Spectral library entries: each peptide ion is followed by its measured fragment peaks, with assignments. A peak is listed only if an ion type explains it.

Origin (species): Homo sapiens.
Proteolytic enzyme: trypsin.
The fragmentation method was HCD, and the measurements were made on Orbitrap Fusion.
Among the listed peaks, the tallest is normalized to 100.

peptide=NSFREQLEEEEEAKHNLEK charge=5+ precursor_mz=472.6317
174.088   34.0 "a2"
202.084   24.7 "b2"
243.135   26.9 "y4-H2O++"
258.146   67.2 "y2-H2O"
276.154   39.1 "y2"
389.242   32.1 "y3"
414.211   29.5 "internal REQ"
420.240   54.3 "y7++"
475.760   33.3 "y8-H2O++"
494.237   30.7 "b8-NH3++"
503.283   51.7 "y4"
540.280   37.4 "y9-H2O++"
549.285   29.2 "y9++"
561.279   50.5 "internal FREQ"
604.803   33.2 "y10-H2O++"
613.807   33.8 "y10++"
617.271   18.9 "b5-NH3"
640.347   100.0 "y5"
669.321   33.7 "y11-H2O++"
678.330   53.3 "y11++"
734.346   26.9 "y12-NH3++"
742.848   19.5 "y12++"
743.355   19.9 "y12++ isotope"
745.330   24.8 "b6-NH3"
762.367   25.6 "b6"
799.387   19.1 "y13++"
839.470   22.9 "y7"
968.514   19.6 "y8"
Estimated probability: 99%

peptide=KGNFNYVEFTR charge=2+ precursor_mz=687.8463
101.108   45.1 "a1"
120.082   29.8 "imm(F)"
136.077   58.5 "imm(Y)"
158.093   16.6 "y1-NH3"
168.114   25.1 "b2-H2O"
172.072   17.0 "internal GN"
175.120   72.5 "y1"
186.124   25.9 "b2"
262.120   13.4 "internal NF"
283.141   20.4 "b3-NH3"
406.210   14.5 "y3-NH3"
419.241   21.5 "a4"
423.236   37.2 "y3"
447.237   18.3 "b4"
544.254   19.8 "b5-NH3"
552.280   49.8 "y4"
651.346   42.2 "y5"
814.410   54.0 "y6"
928.448   72.7 "y7"
1075.514   28.8 "y8"
1076.516   28.8 "y8 isotope"
1189.558   31.7 "y9"
1229.557   17.8 "y10-NH3"
1246.588   100.0 "y10"
Estimated probability: 99%

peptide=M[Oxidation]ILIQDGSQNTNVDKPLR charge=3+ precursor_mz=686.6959
175.120   24.2 "y1"
186.125   11.9 "internal NV-CO"
197.130   9.2 "b2-CH4SO"
199.181   14.9 "internal IL-CO"
214.119   5.6 "internal NV"
227.177   9.2 "internal IL"
233.133   100.0 "a2"
242.150   9.5 "internal IQ"
244.093   7.3 "internal QD"
261.128   57.7 "b2"
310.214   13.7 "b3-CH4SO"
329.146   13.1 "internal NVD"
374.212   65.7 "b3"
385.257   42.6 "y3"
388.148   4.7 "internal QDGS"
513.353   50.6 "y4"
628.381   19.6 "y5"
664.856   7.7 "y12++"
722.366   15.3 "y13++"
727.452   5.1 "y6"
777.886   32.8 "y14-NH3++"
786.397   18.2 "y14++"
841.494   12.4 "y7"
842.934   15.5 "y15++"
899.482   15.3 "y16++"
942.533   16.7 "y8"
1039.553   6.1 "y9-NH3"
1056.588   21.0 "y9"
1184.641   10.2 "y10"
1271.683   5.9 "y11"
1328.691   10.2 "y12"
Estimated probability: 99%

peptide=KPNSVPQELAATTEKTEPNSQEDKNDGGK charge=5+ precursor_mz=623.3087
215.140   14.7 "internal EL-CO"
226.120   30.1 "internal PQ"
226.154   8.1 "b2"
231.099   3.9 "internal TE"
243.136   6.2 "internal EL"
244.130   6.1 "y3-NH3"
258.109   5.0 "internal QE"
261.157   30.4 "y3"
281.126   6.3 "internal PNS-H2O"
296.162   4.6 "internal ELA-H2O"
299.136   9.8 "internal PNS"
314.173   3.1 "internal ELA"
340.199   3.5 "b3"
355.162   23.8 "internal PQE"
376.184   5.2 "y4"
398.206   10.0 "internal PNSV"
409.220   6.6 "b4-H2O"
427.233   12.4 "b4"
468.246   4.3 "internal PQEL"
490.230   9.6 "y5"
498.307   9.1 "a5"
508.290   22.1 "b5-H2O"
526.301   100.0 "b5"
618.324   10.7 "y6"
644.792   4.8 "y12++"
645.294   4.9 "y12++ isotope"
733.348   12.4 "y7"
751.412   16.9 "b7"
832.407   5.8 "b23+++"
862.394   15.8 "y8"
880.456   34.2 "b8"
888.408   3.1 "y16++"
973.426   5.4 "y9-NH3"
990.451   6.4 "y9"
1077.483   8.4 "y10"
1271.561   3.2 "y12-NH3"
1272.558   4.0 "y12-NH3 isotope"
1288.578   16.6 "y12"
1518.670   5.2 "y14"
Estimated probability: 99%